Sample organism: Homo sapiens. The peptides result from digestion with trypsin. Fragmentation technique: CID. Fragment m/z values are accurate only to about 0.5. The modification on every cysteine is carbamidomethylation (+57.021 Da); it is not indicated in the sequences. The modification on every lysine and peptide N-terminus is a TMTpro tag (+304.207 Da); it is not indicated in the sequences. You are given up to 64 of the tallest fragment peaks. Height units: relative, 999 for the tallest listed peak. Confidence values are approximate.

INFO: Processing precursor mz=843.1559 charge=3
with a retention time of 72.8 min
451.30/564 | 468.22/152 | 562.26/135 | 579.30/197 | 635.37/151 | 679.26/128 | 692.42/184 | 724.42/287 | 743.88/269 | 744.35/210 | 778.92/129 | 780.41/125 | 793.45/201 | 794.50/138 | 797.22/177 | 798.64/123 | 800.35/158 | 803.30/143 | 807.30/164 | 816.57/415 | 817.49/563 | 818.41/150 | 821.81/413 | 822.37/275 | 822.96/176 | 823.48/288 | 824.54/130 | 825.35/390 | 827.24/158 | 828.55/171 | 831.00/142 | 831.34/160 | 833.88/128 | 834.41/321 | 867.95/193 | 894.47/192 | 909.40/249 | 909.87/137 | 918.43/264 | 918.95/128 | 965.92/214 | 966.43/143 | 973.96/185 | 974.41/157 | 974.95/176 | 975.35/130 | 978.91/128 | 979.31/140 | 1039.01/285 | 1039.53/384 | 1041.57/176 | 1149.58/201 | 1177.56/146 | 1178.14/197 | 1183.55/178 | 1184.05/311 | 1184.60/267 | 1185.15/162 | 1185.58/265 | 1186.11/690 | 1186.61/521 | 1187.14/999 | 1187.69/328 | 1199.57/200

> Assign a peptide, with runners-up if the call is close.
  YITNKEEFTTLQK [99%]

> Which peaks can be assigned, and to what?
y1	451.30
y2	579.30
y3	692.42
y4	793.45
y5	894.47
y6	1041.57
y11²⁺	973.96
b1	468.22
b7²⁺	743.88
b8²⁺	817.49
b9²⁺	867.95
b10²⁺	918.43
b12²⁺	1039.53

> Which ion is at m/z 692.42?
The annotation at m/z 692.42 is y3, which stands for the last 3 residues (LQK), charge 1+.